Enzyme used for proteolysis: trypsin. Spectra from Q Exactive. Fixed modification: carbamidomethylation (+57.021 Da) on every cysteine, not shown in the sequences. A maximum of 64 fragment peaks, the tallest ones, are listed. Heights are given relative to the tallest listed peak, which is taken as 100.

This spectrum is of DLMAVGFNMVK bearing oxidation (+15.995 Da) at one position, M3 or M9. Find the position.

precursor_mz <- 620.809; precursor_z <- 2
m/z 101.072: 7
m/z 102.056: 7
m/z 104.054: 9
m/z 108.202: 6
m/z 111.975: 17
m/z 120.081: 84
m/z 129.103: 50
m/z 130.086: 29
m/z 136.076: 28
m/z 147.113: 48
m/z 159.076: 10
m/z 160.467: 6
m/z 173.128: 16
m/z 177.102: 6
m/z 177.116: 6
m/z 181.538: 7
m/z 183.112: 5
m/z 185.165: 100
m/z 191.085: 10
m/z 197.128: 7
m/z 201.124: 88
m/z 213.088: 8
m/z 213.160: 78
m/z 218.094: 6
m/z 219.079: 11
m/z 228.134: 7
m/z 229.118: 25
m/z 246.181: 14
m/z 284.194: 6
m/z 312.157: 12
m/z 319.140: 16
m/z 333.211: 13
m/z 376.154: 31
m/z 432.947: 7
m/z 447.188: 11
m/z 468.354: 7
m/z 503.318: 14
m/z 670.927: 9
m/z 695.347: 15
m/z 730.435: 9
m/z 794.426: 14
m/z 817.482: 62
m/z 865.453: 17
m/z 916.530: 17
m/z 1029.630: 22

Answer: M3 (DLM(ox)AVGFNMVK). A fit to b3 at 376.154, y6 at 695.347 and y8 at 865.453 is obtained with M3 and not with M9.

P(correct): 99%
Annotated peaks: 201.12 = a2, 120.08 = imm. F, 129.10 = y1-H2O, 147.11 = y1, 376.15 = b3, 130.09 = y1-NH3, 229.12 = b2, 865.45 = y8, 319.14 = int. GFN, 695.35 = y6, 246.18 = y2, 794.43 = y7, 312.16 = b3-CH4SO, 447.19 = b4, 104.05 = imm. M, 228.13 = int. AVG
Further peaks fit a co-eluting peptide: VILVSNIGLSVK [z=2] - 213.16 = b2, 333.21 = y3, 503.32 = y5, 817.48 = y8, 1029.63 = y10